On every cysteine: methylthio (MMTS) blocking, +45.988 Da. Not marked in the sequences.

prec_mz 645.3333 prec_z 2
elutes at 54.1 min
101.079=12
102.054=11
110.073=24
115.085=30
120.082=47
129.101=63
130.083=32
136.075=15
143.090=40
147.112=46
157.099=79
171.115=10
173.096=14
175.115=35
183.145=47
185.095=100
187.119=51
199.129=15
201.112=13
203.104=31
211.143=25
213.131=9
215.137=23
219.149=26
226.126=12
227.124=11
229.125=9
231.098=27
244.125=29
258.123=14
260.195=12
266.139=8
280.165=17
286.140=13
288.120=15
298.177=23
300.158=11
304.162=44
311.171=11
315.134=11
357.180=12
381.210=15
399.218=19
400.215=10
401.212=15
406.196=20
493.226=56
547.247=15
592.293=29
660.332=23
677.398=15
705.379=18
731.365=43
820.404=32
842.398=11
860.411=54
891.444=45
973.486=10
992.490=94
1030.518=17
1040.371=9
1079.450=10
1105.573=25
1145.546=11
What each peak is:
  147.112 y1 +K
  406.196 y4 +GSD
  493.226 y5 +S
  592.293 y6 +V
  705.379 y7 +I
  820.404 y8 +D
  891.444 y9 +A
  992.490 y10 +T
  1105.573 y11 +I
  185.095 b2 +SP
  298.177 b3 +I
  129.101 y1-H2O
  280.165 b3-H2O
  381.210 b4-H2O
  157.099 a2
  288.120 internal-TAD
  300.158 internal-ADI
Possible identities:
1. SPITADIVSGSDK	secure, 99%
Monoisotopic mass: 1288.6511 Da | Precursor mass error: +0.8 ppm | Share of listed intensity explained: 41% | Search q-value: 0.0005 | Measured neutral mass: 1288.652 Da

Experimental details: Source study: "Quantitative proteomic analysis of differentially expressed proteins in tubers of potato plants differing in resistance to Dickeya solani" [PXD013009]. Organism of origin: Solanum tuberosum. The sample: material: tuber tissue. The protease here was trypsin. Data were collected on Q Exactive.